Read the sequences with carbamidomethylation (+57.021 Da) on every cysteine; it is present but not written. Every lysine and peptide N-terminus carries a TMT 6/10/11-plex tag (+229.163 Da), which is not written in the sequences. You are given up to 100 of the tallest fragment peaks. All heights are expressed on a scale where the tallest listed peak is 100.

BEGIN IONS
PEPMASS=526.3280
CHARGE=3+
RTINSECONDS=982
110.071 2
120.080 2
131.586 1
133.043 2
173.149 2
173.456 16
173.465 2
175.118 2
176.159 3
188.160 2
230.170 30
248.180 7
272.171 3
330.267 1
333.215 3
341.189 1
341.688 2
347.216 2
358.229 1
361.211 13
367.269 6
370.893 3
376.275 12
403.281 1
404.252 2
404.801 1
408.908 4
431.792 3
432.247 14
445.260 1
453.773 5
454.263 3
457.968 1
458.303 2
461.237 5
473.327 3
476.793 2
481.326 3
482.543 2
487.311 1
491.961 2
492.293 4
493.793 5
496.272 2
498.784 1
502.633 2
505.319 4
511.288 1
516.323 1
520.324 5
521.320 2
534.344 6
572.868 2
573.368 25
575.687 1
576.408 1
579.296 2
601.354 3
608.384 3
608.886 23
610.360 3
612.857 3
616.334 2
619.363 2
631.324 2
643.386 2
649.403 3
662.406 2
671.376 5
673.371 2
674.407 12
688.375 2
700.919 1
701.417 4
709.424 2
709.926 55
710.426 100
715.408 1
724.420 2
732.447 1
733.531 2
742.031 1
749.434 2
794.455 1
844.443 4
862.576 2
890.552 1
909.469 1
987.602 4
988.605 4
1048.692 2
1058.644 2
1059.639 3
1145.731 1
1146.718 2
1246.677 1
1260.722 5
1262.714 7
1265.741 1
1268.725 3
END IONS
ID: MAPSVEKK (99%)
Calculated monoisotopic mass: 1575.9627 Da | Intensity explained: 29% | Bonds covered: 6 of 7 | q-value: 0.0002 | Protein match: Cytoplasmic dynein 1 heavy chain 1 (DYNC1H1, Q14204) | Neutral mass: 1575.962 Da | Stretches of unproven order: P3-S4
Ion assignments:
whole tag	230.170
a1	333.215
b1	361.211
y2^2+	367.269
y1	376.275
a2	404.252
y3^2+	431.792
b2	432.247
y4^2+	481.326
b3-18	511.288
y5-17^2+	516.323
precursor-18^3+	520.324
y6^2+	573.368
b7^2+	601.354
y7^2+	608.886
b4	616.334
b5	715.408
y2	733.531
b6	844.443
y3	862.576
y6	1145.731

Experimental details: The sample was prepared from Homo sapiens. Sample details: material: sperm from semen; clinical group: normal. Protease used: trypsin. The peptide ions were fragmented by HCD; the mass spectrometer was Orbitrap Fusion.